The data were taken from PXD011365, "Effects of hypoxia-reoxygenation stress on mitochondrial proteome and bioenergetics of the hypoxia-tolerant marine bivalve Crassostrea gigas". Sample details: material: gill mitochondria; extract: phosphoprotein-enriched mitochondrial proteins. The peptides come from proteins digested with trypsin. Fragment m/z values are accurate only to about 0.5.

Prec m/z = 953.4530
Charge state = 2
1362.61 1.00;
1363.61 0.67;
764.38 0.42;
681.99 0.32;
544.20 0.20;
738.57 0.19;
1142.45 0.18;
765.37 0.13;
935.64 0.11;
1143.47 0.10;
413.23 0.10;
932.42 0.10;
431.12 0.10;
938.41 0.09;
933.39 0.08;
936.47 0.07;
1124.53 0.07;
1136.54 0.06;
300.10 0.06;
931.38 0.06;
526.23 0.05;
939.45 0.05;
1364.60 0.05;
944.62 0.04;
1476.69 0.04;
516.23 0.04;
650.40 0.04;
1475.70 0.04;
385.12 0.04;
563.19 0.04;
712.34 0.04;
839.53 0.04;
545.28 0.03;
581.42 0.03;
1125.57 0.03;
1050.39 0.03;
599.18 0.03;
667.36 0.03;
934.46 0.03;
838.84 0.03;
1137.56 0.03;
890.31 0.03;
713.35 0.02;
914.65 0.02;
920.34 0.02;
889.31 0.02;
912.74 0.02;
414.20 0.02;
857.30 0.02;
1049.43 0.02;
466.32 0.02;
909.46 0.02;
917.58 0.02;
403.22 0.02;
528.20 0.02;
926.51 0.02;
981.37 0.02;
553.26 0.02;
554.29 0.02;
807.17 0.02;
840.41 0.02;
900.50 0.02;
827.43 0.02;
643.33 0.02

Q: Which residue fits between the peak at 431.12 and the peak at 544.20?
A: The residue matching the gap of 113.08 is leucine or isoleucine (L/I), residue mass 113.08.

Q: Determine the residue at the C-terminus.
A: It is arginine (R).

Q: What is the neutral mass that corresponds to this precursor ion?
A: 1904.891 Da = 2 × (m/z − 1.00728).

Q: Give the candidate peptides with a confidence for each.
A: DDSIIPESVWPNSGFSR
Probability correct: 99%

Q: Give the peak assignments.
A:
466.32	y4
553.26	y5
667.36	y6
764.38	y7
1049.43	y9
1136.54	y10
1362.61	y12
681.99	y12^2
1475.70	y13
738.57	y13^2
431.12	b4
544.20	b5
857.30	b8
1142.45	b10
932.42	y8-18
300.10	b3-18
413.23	b4-18
526.23	b5-18
938.41	b9-18
1124.53	b10-18
516.23	a5
414.20	b4-18 13C
545.28	b5 13C
765.37	y7 13C
939.45	b9-18 13C
1125.57	b10-18 13C
1137.56	y10 13C
1143.47	b10 13C
1363.61	y12 13C

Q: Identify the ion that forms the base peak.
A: m/z 1362.61, ion y12, the last 12 residues (PESVWPNSGFSR), charge 1+.

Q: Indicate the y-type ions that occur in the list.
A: y4, y5, y6, y7, y9, y10, y12 and y13.